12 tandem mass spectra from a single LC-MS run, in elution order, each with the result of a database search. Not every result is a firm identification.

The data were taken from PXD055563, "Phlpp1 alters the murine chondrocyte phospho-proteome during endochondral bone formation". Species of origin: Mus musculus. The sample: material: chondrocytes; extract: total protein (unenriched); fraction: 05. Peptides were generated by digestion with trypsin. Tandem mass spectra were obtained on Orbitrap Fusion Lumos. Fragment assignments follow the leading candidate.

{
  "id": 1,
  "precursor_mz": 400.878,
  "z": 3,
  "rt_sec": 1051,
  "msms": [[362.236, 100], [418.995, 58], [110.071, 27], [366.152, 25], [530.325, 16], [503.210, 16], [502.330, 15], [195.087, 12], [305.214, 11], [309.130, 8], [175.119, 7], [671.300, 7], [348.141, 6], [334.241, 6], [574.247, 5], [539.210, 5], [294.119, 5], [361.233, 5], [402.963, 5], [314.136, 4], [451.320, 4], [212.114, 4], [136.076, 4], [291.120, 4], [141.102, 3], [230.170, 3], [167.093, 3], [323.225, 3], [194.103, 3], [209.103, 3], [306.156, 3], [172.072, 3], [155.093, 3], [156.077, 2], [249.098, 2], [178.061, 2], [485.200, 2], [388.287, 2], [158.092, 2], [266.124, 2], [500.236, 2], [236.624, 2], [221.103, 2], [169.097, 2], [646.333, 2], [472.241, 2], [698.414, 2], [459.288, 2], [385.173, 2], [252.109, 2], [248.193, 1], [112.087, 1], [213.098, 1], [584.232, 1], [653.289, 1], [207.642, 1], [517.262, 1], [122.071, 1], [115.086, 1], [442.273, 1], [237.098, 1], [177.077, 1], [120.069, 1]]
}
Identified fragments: 110.07 -> H immonium, 141.10 -> int. PA-CO, 156.08 -> y1+, 167.09 -> int. HG-CO, 169.10 -> int. PA, 195.09 -> int. HG, 209.10 -> int. AH, 252.11 -> y4++, 266.12 -> int. AHG, 291.12 -> y2-H2O+, 305.21 -> cleaved tag, 306.16 -> int. PAH, 309.13 -> y2+, 334.24 -> a1+, 348.14 -> y3-H2O+, 362.24 -> b1+, 366.15 -> y3+, 459.29 -> b2+, 485.20 -> y4-H2O+, 502.33 -> a3+, 503.21 -> y4+, 530.33 -> b3+, 574.25 -> y5+, 671.30 -> y6+, 698.41 -> b5+
Suggested sequence: (+304.21)-GPAPAHGH(+15.99)H [45%]; (+304.21)-GPAPAHGHH(+15.99) [30%]
The site of the modification is ambiguous.

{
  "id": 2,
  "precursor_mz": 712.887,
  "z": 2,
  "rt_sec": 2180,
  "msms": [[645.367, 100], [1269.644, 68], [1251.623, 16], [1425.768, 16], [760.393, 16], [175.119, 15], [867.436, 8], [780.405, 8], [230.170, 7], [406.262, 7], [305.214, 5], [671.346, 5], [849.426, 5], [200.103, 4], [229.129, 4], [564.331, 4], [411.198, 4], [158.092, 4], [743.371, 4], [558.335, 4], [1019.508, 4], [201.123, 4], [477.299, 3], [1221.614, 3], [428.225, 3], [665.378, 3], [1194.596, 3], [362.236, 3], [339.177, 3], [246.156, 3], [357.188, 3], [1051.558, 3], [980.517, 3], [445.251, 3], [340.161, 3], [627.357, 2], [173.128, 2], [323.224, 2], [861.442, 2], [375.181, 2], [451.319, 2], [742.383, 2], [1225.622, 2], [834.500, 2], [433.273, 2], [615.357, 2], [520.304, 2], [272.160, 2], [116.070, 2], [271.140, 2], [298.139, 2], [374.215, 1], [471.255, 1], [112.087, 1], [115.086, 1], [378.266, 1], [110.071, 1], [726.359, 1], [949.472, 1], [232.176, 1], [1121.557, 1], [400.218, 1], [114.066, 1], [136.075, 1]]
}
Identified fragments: 112.09 -> R-NH3 immonium, 158.09 -> y1-NH3+, 173.13 -> int. SI-CO, 175.12 -> y1+, 200.10 -> int. AQ, 201.12 -> int. SI, 229.13 -> y2-NH3+, 246.16 -> y2+, 271.14 -> int. AQA, 272.16 -> int. SIA, 305.21 -> cleaved tag, 357.19 -> y3-NH3+, 374.22 -> y3+, 378.27 -> a1+, 400.22 -> int. SIAQ, 406.26 -> b1+, 428.23 -> y4-NH3+, 445.25 -> y4+, 477.30 -> b2+, 558.34 -> y5+, 564.33 -> b3+, 627.36 -> y6-H2O+, 645.37 -> y6+, 665.38 -> b4+, 742.38 -> y7-H2O+, 743.37 -> y7-NH3+, 760.39 -> y7+, 780.41 -> b5+, 849.43 -> b6-H2O+, 861.44 -> y8+, 867.44 -> b6+, 980.52 -> b7+, 1019.51 -> y10+, 1051.56 -> b8+
Suggested sequence: (+304.21)-TASTN(+0.98)SIAQAR [99%]
Calculated monoisotopic mass: 1423.7592 Da
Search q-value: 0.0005
Protein: Guanine nucleotide-binding protein G(I)/G(S)/G(O) subunit gamma-12 (Gng12, Q9DAS9)
Protein positions: 5-15
Residues the ladder does not order: none

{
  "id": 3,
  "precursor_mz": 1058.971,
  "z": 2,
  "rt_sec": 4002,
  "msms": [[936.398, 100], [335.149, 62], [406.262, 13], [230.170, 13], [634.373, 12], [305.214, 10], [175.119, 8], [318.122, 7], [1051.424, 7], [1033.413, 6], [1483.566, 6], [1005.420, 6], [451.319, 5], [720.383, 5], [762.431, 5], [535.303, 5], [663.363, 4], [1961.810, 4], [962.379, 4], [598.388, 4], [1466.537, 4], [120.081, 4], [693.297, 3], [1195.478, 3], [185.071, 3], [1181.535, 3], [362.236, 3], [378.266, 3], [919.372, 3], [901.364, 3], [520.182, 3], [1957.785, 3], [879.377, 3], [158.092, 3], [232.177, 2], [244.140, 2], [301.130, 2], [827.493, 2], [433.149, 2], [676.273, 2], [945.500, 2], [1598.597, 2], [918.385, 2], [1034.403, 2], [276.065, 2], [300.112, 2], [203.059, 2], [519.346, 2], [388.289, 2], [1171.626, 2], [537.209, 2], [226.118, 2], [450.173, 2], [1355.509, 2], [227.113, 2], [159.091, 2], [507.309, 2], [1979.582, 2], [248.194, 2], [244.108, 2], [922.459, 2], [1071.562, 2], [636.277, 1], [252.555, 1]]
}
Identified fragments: 158.09 -> y1-NH3+, 159.09 -> W immonium, 175.12 -> y1+, 244.11 -> int. GW, 276.07 -> int. DC(+57.02), 301.13 -> int. GWG, 305.21 -> cleaved tag, 318.12 -> y2-NH3+, 335.15 -> y2+, 378.27 -> a1+, 406.26 -> b1+, 433.15 -> y3-NH3+, 450.17 -> y3+, 519.35 -> b2+, 520.18 -> y4-NH3+, 537.21 -> y4+, 634.37 -> b3+, 636.28 -> y5+, 676.27 -> y6-NH3+, 693.30 -> y6+, 762.43 -> b4+, 879.38 -> y7+, 918.39 -> y8-H2O+, 919.37 -> y8-NH3+, 922.46 -> b5+, 936.40 -> y8+, 1033.41 -> y9-H2O+, 1034.40 -> y9-NH3+, 1051.42 -> y9+, 1181.54 -> b8+, 1195.48 -> y11+, 1355.51 -> y12+, 1466.54 -> y13-NH3+, 1483.57 -> y13+, 1598.60 -> y14+
Suggested sequence: (+304.21)-TLDQC(+57.02)GSN(+0.98)GWGVSDC(+57.02)R [99%]
Calculated monoisotopic mass: 2115.9274 Da
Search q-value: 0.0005
Protein: Lysyl oxidase homolog 4 (Loxl4, Q924C6)
Protein positions: 109-124
Residues the ladder does not order: G6-S7

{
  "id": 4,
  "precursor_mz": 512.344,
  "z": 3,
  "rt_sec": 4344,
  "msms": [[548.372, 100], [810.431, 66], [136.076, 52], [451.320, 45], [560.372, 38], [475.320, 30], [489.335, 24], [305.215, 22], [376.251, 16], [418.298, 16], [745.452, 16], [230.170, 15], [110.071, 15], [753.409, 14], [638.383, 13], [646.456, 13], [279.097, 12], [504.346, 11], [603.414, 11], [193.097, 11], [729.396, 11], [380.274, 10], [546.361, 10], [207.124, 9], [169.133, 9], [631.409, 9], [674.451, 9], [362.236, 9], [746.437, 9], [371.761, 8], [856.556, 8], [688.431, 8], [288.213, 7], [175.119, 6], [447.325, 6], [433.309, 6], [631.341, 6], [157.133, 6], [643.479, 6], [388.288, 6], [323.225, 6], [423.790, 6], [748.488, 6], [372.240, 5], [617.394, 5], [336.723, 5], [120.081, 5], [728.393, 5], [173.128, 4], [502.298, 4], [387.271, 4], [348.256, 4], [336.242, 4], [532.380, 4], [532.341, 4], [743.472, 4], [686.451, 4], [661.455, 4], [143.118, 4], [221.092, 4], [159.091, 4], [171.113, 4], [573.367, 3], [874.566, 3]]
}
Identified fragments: 305.22 -> cleaved tag, 433.31 -> y1-H2O+, 451.32 -> y1+, 504.35 -> b2+, 548.37 -> y2+, 603.41 -> b3+, 646.46 -> a4+, 661.46 -> y3+, 674.45 -> b4+, 748.49 -> y4+, 856.56 -> b6-H2O+, 874.57 -> b6+
Suggested sequence: K(+304.21)AVAISLPK(+304.21) [65%]; (+304.21)-KAVAISLPK(+304.21) [30%]
The site of the modification is ambiguous.
Protein: Serpin H1 (Serpinh1, P19324)
Protein positions: 299-307

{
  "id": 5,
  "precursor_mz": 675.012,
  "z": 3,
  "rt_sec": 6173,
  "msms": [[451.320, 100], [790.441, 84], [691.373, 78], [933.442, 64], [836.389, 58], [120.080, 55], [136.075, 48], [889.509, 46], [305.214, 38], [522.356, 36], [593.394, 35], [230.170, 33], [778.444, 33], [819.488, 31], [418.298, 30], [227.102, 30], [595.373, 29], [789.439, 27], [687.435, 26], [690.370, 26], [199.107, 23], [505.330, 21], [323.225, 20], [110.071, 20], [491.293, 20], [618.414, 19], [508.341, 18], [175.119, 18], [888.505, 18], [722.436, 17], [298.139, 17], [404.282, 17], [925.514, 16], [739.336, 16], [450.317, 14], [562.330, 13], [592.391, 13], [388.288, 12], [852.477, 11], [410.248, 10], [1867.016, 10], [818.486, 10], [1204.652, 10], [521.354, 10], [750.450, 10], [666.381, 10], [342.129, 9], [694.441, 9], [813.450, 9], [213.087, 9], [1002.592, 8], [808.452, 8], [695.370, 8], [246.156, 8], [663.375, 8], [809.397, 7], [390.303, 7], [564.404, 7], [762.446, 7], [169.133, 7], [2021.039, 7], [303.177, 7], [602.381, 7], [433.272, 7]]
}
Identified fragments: 120.08 -> F immonium, 136.08 -> Y immonium, 175.12 -> y1+, 303.18 -> y2+, 305.21 -> cleaved tag, 390.30 -> a1+, 418.30 -> b1+, 505.33 -> b2+, 618.41 -> b3+, 739.34 -> y6+, 750.45 -> a4+, 778.44 -> b4+, 836.39 -> y7+, 925.51 -> b5+, 933.44 -> y8+
Suggested sequence: (+304.21)-LSLC(+57.02)FYPPGYSEQR selected as M+2 [99%]
Calculated monoisotopic mass: 2020.0049 Da
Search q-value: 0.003
Protein: Guanine nucleotide-binding protein-like 1 (Gnl1, P36916)
Protein positions: 514-527
Residues the ladder does not order: G9-E12

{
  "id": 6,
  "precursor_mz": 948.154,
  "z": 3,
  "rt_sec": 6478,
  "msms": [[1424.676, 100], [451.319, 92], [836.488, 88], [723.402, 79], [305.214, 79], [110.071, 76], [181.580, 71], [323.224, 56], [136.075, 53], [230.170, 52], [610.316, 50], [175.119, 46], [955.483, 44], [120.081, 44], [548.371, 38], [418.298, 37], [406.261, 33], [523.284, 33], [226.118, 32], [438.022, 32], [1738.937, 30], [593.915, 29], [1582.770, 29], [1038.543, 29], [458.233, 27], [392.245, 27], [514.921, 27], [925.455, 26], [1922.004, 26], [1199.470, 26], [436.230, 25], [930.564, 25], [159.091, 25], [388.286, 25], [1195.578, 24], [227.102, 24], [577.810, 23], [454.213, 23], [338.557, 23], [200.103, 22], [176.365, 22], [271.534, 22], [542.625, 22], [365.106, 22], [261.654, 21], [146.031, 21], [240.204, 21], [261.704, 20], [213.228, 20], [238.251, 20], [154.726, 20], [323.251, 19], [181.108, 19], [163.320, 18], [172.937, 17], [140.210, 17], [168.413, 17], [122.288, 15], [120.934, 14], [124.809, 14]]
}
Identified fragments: 159.09 -> W immonium, 175.12 -> y1+, 226.12 -> int. APG, 305.21 -> cleaved tag, 392.25 -> b1+, 523.28 -> b2+, 610.32 -> b3+, 723.40 -> b4+, 836.49 -> b5+, 955.48 -> y9+, 1424.68 -> y13+
Suggested sequence: (+304.21)-SMSLIPTSPQAPGEWPSPEELGAR selected as M+1 [90%]
Calculated monoisotopic mass: 2840.4339 Da
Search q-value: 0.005
Protein: Protein Smaug homolog 2 (Samd4b, Q80XS6)
Protein positions: 236-259
Residues the ladder does not order: P6-A11, P12-W15, P16-A23

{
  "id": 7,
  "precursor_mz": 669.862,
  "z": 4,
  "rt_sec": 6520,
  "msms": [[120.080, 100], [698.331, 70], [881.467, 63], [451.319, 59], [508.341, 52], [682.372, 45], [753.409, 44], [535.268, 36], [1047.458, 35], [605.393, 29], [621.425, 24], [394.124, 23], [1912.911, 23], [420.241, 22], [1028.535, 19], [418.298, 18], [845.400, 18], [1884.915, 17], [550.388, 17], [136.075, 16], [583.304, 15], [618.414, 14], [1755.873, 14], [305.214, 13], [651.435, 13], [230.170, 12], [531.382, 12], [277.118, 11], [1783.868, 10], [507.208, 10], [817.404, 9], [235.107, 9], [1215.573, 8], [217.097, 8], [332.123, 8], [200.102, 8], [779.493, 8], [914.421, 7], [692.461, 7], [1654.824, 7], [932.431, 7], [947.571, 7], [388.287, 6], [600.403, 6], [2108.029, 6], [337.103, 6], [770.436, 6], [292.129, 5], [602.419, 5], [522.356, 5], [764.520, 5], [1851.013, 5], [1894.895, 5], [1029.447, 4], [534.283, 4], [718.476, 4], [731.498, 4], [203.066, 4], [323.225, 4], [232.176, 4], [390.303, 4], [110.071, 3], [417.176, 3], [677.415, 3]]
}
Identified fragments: 305.21 -> cleaved tag, 390.30 -> a1+, 418.30 -> b1+, 451.32 -> y1+, 531.38 -> b2+, 550.39 -> y2+, 600.40 -> b3-H2O+, 618.41 -> b3+, 651.44 -> y3+, 731.50 -> b4+, 764.52 -> y4+, 947.57 -> b6+, 1654.82 -> b13+, 1755.87 -> a14+, 1783.87 -> b14+, 1884.92 -> a15+, 1894.90 -> b15-H2O+, 1912.91 -> b15+
Suggested sequence: (+304.21)-LISLTDENALAGNEELTVK(+304.21) and a calcium ion in place of two protons (+37.947 Da), position not fixed by the fragments [90%]
Protein: Endoplasmin (Hsp90b1, P08113)
Protein positions: 117-135

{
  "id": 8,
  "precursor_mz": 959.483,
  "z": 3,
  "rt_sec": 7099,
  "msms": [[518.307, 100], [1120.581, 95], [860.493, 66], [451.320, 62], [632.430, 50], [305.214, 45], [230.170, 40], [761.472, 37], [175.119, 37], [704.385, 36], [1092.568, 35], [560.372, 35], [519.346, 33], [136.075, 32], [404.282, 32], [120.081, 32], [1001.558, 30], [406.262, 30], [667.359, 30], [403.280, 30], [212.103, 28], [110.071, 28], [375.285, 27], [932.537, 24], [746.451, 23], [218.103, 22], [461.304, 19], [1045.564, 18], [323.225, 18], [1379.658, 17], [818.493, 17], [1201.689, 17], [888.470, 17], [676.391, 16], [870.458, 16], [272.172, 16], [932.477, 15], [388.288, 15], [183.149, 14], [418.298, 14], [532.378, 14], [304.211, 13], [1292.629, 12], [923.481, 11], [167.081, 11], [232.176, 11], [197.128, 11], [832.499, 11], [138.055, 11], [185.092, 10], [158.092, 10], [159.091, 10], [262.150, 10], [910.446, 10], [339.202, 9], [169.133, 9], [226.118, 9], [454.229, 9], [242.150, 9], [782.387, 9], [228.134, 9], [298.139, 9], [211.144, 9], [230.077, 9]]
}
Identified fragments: 120.08 -> F immonium, 136.08 -> Y immonium, 158.09 -> y1-NH3+, 175.12 -> y1+, 305.21 -> cleaved tag, 339.20 -> int. PLQ, 406.26 -> b1+, 454.23 -> int. DPLQ, 519.35 -> b2+, 632.43 -> b3+, 667.36 -> y5+, 761.47 -> b4+, 782.39 -> y6+, 818.49 -> b5+, 910.45 -> y7+, 932.54 -> b6+, 1092.57 -> b7+, 1120.58 -> y9+, 1292.63 -> y11+, 1379.66 -> y12+
Suggested sequence: (+304.21)-TILEGNC(+57.02)IQYSGDPLQDFTLMR selected as M+1 [99%]
Calculated monoisotopic mass: 2874.4217 Da
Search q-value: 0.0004
Protein: CCAAT/enhancer-binding protein zeta (Cebpz, P53569)
Protein positions: 734-755
Residues the ladder does not order: I8-Y10, G12-D13, P14-L15, F18-M21

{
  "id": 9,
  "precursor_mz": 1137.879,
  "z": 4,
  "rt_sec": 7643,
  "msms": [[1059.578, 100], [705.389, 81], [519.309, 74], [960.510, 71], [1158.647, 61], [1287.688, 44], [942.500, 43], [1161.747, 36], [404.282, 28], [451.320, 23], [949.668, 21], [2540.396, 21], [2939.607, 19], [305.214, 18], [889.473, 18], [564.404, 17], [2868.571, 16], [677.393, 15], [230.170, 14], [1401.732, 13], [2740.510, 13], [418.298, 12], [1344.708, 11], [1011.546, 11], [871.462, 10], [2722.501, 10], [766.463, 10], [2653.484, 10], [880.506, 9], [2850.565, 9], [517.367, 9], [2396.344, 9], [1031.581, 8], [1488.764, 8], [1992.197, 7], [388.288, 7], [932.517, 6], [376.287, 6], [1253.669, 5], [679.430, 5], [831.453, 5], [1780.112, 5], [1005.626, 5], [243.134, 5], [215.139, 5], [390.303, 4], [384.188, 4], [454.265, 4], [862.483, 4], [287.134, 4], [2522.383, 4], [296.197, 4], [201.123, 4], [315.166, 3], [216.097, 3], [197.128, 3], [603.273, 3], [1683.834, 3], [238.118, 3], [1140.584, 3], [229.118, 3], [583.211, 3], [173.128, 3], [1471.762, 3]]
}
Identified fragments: 287.13 -> int. SQA, 305.21 -> cleaved tag, 390.30 -> a1+, 418.30 -> b1+, 451.32 -> y1+, 517.37 -> b2+, 564.40 -> y2+, 679.43 -> y3+, 766.46 -> y4+, 831.45 -> y12-H2O++, 880.51 -> y5+, 949.67 -> b3+, 1011.55 -> y6+, 1140.58 -> y7+, 1161.75 -> b5+, 1253.67 -> y8+, 1344.71 -> y28+++, 1780.11 -> b8+, 1992.20 -> b10+
Suggested sequence: (+304.21)-IVK(+304.21)PN(+0.98)GEK(+304.21)PDEFESGISQALLELEMNSDLK(+304.21) [90%]
Calculated monoisotopic mass: 4547.4827 Da
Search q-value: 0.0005
Protein: Small ribosomal subunit protein eS7 (Rps7, P62082)
Protein positions: 8-37
Residues the ladder does not order: P4-N5, G6-K8, P9-D10, E11-E22

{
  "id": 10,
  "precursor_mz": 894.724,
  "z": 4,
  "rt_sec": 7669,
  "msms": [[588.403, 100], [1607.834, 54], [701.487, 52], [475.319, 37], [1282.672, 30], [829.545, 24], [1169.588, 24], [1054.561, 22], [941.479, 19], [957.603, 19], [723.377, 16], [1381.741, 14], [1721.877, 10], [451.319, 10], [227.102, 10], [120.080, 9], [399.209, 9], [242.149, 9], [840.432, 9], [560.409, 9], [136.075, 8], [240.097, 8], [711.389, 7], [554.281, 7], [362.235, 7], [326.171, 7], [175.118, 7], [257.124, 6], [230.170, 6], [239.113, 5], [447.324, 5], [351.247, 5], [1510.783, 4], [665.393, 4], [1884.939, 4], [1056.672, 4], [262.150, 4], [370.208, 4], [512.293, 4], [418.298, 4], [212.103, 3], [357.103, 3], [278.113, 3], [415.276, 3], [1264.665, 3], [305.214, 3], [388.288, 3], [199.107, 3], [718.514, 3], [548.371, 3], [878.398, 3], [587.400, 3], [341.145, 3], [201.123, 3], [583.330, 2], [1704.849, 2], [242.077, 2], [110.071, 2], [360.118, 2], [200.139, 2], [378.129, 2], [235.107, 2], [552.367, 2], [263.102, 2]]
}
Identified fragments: 110.07 -> H immonium, 136.08 -> Y immonium, 175.12 -> y1+, 262.15 -> y2+, 305.21 -> cleaved tag, 399.21 -> y3+, 418.30 -> b1+, 701.49 -> b4+, 829.55 -> b5+, 957.60 -> b6+
Suggested sequence: (+304.21)-LIIGQQC(+57.02)DTITILAQYNPHIHQLN(+0.98)SHSR [30%]; (+304.21)-LIIGQQC(+57.02)DTITILAQYN(+0.98)PHIHQLNSHSR [20%]; (+304.21)-LIIGQQC(+57.02)DTITILAQYNPHIHQ(+0.98)LNSHSR [15%]; (+304.21)-LIIGQQC(+57.02)DTITILAQ(+0.98)YNPHIHQLNSHSR [15%]

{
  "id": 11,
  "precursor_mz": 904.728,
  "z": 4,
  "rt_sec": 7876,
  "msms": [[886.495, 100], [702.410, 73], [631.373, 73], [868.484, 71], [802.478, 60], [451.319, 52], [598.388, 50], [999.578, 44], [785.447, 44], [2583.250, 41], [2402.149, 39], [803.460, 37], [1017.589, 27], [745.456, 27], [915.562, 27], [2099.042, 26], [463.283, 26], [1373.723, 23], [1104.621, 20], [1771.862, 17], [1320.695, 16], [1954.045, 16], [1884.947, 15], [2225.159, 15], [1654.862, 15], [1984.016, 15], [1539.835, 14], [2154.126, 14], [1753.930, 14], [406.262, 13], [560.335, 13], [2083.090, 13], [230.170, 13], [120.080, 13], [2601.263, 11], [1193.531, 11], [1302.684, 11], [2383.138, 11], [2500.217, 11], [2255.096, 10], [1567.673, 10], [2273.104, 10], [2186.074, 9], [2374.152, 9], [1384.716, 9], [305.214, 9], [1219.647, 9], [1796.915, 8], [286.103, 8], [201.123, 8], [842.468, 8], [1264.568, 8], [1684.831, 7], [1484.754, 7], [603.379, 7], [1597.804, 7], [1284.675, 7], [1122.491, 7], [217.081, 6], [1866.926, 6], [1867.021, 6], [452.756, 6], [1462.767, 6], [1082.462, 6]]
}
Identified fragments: 120.08 -> F immonium, 201.12 -> int. LS, 217.08 -> int. DT, 305.21 -> cleaved tag, 406.26 -> b1+, 451.32 -> y1+, 463.28 -> b2+, 560.34 -> b3+, 598.39 -> y2+, 603.38 -> a4+, 631.37 -> b4+, 702.41 -> b5+, 745.46 -> y3+, 785.45 -> b6-H2O+, 802.48 -> y4+, 803.46 -> b6+, 886.50 -> b7-H2O+, 915.56 -> y5+, 999.58 -> b8-H2O+, 1017.59 -> b8+, 1104.62 -> b9+, 1219.65 -> b10+, 1302.68 -> b11-H2O+, 1320.70 -> b11+, 1373.72 -> b12-H2O+, 1462.77 -> b13+, 1484.75 -> y26-NH3++, 1684.83 -> b15+, 1771.86 -> b16+, 1866.93 -> b17-H2O+, 1884.95 -> b17+, 1984.02 -> b18+, 2083.09 -> y16+, 2099.04 -> b19+, 2154.13 -> y17+, 2186.07 -> b20+, 2225.16 -> y18+, 2255.10 -> b21-H2O+, 2273.10 -> b21+, 2374.15 -> a22+, 2402.15 -> b22+
Suggested sequence: (+304.21)-TGPAATTLSDTAAAESLVDSSEVTVIGFFK(+304.21), carrying a sodium ion in place of a proton (+21.982 Da) at an undetermined site [90%]
Protein: Protein disulfide-isomerase (P4hb, P09103)
Protein positions: 135-164

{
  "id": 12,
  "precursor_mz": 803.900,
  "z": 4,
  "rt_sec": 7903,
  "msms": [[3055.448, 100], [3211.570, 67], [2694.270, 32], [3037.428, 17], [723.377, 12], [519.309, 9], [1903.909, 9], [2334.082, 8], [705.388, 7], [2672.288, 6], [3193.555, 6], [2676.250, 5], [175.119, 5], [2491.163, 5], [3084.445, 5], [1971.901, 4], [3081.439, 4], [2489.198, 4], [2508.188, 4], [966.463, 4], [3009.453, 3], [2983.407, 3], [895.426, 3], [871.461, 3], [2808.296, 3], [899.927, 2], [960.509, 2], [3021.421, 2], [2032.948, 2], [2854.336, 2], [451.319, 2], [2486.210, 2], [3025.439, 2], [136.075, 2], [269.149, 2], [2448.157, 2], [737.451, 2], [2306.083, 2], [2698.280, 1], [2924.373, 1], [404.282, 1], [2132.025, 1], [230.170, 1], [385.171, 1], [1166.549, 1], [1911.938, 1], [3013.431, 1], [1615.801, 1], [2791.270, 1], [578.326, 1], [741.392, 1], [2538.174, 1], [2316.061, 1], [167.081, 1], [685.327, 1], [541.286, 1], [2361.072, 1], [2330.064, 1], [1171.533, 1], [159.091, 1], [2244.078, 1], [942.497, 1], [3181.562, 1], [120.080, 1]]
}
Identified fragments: no assignments
Suggested sequence: unknown